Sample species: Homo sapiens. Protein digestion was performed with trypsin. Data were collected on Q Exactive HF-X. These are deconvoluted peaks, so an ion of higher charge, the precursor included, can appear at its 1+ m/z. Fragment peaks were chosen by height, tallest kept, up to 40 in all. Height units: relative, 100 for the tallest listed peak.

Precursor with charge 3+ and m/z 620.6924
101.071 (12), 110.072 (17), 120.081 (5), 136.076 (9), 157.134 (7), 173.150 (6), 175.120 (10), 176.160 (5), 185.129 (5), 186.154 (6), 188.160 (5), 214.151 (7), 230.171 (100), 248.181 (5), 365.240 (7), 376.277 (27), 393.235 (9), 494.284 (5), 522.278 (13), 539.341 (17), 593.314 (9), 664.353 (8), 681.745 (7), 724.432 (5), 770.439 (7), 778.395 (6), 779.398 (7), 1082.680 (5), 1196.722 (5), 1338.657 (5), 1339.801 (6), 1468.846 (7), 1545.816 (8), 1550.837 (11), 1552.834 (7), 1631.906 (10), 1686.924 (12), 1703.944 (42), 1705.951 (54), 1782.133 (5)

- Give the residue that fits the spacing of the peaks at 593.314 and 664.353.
  That is a gap of 71.039, so it matches alanine (A) (residue mass 71.037).

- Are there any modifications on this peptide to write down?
  Yes. Modification list: a TMT 6/10/11-plex tag on the N-terminus, a TMT 6/10/11-plex tag on K7 and a TMT 6/10/11-plex tag on K9.

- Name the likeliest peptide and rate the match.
  * [+229.1629]-YEAANWK[+229.1629]YK[+229.1629]	99%

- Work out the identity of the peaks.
  * 136.076 = immonium Y
* 230.171 = cleaved tag
* 365.240 = a1
* 376.277 = y1
* 393.235 = b1
* 494.284 = a2
* 522.278 = b2
* 539.341 = y2
* 593.314 = b3
* 664.353 = b4
* 778.395 = b5
* 1082.680 = y4
* 1196.722 = y5

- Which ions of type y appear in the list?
  y1, y2, y4 and y5.

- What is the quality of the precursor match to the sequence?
  Theoretical m/z 620.6923; mass error +0.2 ppm.

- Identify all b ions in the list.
  b1, b2, b3, b4 and b5.

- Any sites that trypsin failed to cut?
  The peptide has 1, after K7.